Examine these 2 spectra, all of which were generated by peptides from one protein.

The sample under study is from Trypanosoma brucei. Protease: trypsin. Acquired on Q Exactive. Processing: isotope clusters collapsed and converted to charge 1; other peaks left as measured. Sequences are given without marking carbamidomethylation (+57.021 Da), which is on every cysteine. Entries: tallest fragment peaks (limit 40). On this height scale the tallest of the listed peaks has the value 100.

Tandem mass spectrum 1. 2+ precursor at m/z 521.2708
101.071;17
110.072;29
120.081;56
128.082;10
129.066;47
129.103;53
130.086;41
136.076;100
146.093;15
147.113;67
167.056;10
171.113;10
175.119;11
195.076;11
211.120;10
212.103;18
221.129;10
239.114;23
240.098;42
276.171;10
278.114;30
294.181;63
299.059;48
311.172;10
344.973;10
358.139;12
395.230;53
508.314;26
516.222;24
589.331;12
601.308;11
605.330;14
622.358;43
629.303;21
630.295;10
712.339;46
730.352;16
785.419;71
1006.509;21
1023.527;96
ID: QQYNLTFK, very strong, 99%
Marked peaks:
101.071;17 a1
110.072;29 none
120.081;56 F immonium
128.082;10 none
129.066;47 none
129.103;53 y1-H2O
130.086;41 y1-NH3
136.076;100 Y immonium
146.093;15 none
147.113;67 y1
167.056;10 none
171.113;10 none
175.119;11 none
195.076;11 none
211.120;10 none
212.103;18 none
221.129;10 none
239.114;23 b2-H2O
240.098;42 b2-NH3
276.171;10 y2-H2O
278.114;30 int YN
294.181;63 y2
299.059;48 none
311.172;10 none
344.973;10 none
358.139;12 none
395.230;53 y3
508.314;26 y4
516.222;24 b4-H2O
589.331;12 none
601.308;11 none
605.330;14 y5-NH3
622.358;43 y5
629.303;21 b5-H2O
630.295;10 b5-NH3
712.339;46 none
730.352;16 b6-H2O
785.419;71 y6
1006.509;21 none
1023.527;96 none

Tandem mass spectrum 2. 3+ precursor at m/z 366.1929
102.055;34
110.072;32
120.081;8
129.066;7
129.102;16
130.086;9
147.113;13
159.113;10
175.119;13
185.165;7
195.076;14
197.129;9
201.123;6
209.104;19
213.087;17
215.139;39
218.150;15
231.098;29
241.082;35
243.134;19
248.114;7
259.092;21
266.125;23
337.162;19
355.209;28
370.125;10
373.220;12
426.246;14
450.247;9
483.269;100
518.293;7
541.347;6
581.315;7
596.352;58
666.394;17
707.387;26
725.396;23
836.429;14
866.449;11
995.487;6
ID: IEEELGAHAK, very strong, 99%
Marked peaks:
102.055;34 E immonium
110.072;32 H immonium
120.081;8 none
129.066;7 int GA
129.102;16 y1-H2O
130.086;9 y1-NH3
147.113;13 y1
159.113;10 none
175.119;13 none
185.165;7 none
195.076;14 none
197.129;9 none
201.123;6 y2-NH3
209.104;19 int AH
213.087;17 none
215.139;39 a2
218.150;15 y2
231.098;29 int EE-CO
241.082;35 int EE-H2O
243.134;19 b2
248.114;7 none
259.092;21 int EE
266.125;23 int GAH
337.162;19 int GAHA
355.209;28 y3
370.125;10 none
373.220;12 none
426.246;14 y4
450.247;9 none
483.269;100 y5
518.293;7 none
541.347;6 none
581.315;7 none
596.352;58 y6
666.394;17 none
707.387;26 y7-H2O
725.396;23 y7
836.429;14 y8-H2O
866.449;11 none
995.487;6 none

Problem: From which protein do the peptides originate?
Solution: phosphopyruvate hydratase (Tb10.70.4740, Q38BV6).

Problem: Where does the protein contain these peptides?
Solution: QQYNLTFK (255-262), IEEELGAHAK (413-422).

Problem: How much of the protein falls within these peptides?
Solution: The covered part amounts to 18 of 429 residues (4%).